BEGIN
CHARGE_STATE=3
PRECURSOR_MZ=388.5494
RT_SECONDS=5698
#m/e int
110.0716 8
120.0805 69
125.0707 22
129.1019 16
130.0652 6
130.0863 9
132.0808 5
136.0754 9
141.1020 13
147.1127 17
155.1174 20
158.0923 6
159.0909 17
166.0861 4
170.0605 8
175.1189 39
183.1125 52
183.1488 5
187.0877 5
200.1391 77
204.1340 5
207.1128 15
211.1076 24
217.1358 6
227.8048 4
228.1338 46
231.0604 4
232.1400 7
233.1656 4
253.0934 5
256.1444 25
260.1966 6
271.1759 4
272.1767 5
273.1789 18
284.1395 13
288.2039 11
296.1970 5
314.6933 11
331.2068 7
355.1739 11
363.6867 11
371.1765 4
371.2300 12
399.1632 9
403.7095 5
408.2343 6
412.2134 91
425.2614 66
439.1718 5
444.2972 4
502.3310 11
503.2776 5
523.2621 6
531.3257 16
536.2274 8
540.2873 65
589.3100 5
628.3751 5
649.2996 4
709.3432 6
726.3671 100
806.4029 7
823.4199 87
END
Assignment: LNIPWDHIR, firm, 99%
Modifications: none; Chemical formula: C54H82N16O13; Error: +1.4 ppm; Backbone bonds with an ion: 7 of 8; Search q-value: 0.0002
What each peak is: y1 = 175.1189 | y2 = 288.2039 | y3 = 425.2614 | y4 = 540.2873 | y5 = 726.3671 | y5^2+ = 363.6867 | y6 = 823.4199 | y6^2+ = 412.2134 | b2 = 228.1338 | y1-17 = 158.0923 | y2-17 = 271.1759 | y3-17 = 408.2343 | y4-17 = 523.2621 | y5-17 = 709.3432 | y5-17^2+ = 355.1739 | b2-17 = 211.1076 | a2 = 200.1391 | int DH = 253.0934 | int PW-28 = 256.1444 | int PW = 284.1395 | int PWD = 399.1632 | int WDH = 439.1718 | int PWDH = 536.2274 | imm(H) = 110.0716 | imm(W) = 159.0909

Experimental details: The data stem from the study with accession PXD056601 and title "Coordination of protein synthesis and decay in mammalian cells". Sample origin: Mus musculus. The protease used was trypsin. The fragmentation method was HCD, and the measurements were made on Orbitrap Exploris 480.